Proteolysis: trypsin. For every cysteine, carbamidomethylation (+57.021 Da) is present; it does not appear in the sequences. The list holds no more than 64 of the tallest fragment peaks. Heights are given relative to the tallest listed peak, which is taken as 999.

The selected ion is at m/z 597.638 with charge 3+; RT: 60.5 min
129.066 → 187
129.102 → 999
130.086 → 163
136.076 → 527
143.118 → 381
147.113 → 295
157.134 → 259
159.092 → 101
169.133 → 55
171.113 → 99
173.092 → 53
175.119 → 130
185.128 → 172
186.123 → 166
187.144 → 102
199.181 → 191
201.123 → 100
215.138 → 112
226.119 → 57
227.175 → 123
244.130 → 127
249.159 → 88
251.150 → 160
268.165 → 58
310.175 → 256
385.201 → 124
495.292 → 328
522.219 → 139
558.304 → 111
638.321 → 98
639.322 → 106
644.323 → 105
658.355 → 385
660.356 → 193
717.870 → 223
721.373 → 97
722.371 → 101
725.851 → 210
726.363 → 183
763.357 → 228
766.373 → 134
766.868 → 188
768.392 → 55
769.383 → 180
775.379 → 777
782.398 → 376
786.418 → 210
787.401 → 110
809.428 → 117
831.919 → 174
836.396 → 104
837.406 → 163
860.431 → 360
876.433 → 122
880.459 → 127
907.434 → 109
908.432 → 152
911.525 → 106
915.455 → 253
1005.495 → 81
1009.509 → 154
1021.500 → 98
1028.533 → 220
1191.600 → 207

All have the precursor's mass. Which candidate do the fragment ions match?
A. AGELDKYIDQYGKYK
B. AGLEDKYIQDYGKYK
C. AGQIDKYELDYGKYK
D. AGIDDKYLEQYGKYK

Final answer: D, AGIDDKYLEQYGKYK. b and y ions that find a matching peak: 9 for A, 8 for B, 7 for C and 17 for D.

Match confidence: confident, 99%
Marked peaks: b2+ at 129.066, y1-H2O+ at 129.102, y1-NH3+ at 130.086, imm(Y) at 136.076, int(GI-CO) at 143.118, y1+ at 147.113, int(GI) at 171.113, int(GK) at 186.123, int(DK) at 244.130, y2+ at 310.175, y6-NH3++ at 385.201, y4+ at 495.292, int(DDKY) at 522.219, y5+ at 658.355, y10++ at 660.356, y11++ at 717.870, b7+ at 763.357, y12-H2O++ at 766.373, y12-NH3++ at 766.868, y6-NH3+ at 769.383, y12++ at 775.379, y6+ at 786.418, y13++ at 831.919, y14++ at 860.431, b8+ at 876.433, y7+ at 915.455, b9+ at 1005.495, y8+ at 1028.533, y9+ at 1191.600